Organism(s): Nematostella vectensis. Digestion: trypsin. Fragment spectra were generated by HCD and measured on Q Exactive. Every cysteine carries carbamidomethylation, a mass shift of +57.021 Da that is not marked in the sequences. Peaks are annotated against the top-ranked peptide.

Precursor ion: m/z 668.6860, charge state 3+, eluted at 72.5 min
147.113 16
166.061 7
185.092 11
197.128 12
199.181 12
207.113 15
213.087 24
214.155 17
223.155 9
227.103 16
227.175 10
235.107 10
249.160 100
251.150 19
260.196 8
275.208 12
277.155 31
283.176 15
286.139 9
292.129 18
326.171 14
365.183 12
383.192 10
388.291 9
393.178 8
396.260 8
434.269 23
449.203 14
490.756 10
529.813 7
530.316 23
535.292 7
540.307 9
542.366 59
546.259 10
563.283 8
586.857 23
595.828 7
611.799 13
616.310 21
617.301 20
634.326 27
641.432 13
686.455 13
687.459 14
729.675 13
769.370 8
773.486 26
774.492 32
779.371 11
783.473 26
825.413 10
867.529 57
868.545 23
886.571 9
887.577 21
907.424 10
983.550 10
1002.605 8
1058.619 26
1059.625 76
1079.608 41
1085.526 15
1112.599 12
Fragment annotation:
  147.113 y1
  260.196 y2
  388.291 y3
  542.366 y5
  641.432 y6
  867.529 y8
  434.269 y8 2+
  1079.608 y10
  540.307 y10 2+
  563.283 b5
  634.326 b6
  595.828 y11-NH3 2+
  326.171 b3-NH3
  383.192 b4-NH3
  546.259 b5-NH3
  616.310 b6-H2O
  779.371 b7-H2O
  907.424 b8-H2O
  214.155 a2
  283.176 PGK internal
  292.129 GYA internal
  393.178 TGYA internal
  396.260 PGKL internal
Best hit: QITGYAYQPDPEVPGKLK (prob. 99%)
Modified residues: none; Molecular formula: C92H142N22O28; Monoisotopic mass: 2003.0364 Da; Share of listed intensity explained: 35%; Backbone bonds with an ion: 9 of 17; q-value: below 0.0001; Protein's organism: Nematostella vectensis; Residues the ladder does not order: Q1-Y5, Y7-Q8, P9-D10, P11-E12, P14-G15